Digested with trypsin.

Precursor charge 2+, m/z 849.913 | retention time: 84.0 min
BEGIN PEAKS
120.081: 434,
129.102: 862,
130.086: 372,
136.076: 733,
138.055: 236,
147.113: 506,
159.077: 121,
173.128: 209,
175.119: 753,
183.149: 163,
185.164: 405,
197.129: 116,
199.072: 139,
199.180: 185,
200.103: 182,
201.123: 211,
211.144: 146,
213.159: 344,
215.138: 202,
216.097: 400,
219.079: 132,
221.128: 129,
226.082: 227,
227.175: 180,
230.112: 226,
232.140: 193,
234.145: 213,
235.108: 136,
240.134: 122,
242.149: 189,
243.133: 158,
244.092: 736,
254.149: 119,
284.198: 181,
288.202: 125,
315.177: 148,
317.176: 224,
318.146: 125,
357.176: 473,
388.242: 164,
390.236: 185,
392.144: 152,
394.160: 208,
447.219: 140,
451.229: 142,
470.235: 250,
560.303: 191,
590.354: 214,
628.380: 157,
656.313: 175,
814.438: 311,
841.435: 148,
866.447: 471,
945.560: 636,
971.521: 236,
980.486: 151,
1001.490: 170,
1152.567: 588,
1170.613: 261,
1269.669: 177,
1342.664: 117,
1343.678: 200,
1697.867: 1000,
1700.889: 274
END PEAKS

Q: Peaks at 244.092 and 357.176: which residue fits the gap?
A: The difference is 113.084, which corresponds to leucine or isoleucine (L/I), residue mass 113.084.

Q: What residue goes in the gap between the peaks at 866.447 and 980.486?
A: The gap is 114.039, which matches asparagine (N), residue mass 114.043.

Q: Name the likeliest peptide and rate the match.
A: {"NEIAYQNPLWGEHK": "99%"}

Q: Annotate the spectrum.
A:
mz,ion
129.102,y1-H2O
130.086,y1-NH3
136.076,imm Y
147.113,y1
216.097,a2
226.082,b2-H2O
244.092,b2
357.176,b3
470.235,y4
656.313,y5
866.447,y7
980.486,y8
1342.664,y11

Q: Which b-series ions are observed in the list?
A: b2 and b3.

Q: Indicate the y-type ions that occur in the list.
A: y1, y4, y5, y7, y8 and y11.

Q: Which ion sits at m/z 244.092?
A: At m/z 244.092: b2, corresponding to the first 2 residues (NE), charge 1+.

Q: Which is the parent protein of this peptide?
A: Neuroendocrine protein 7B2 (A0A3Q0KHK1), residues 146 to 159.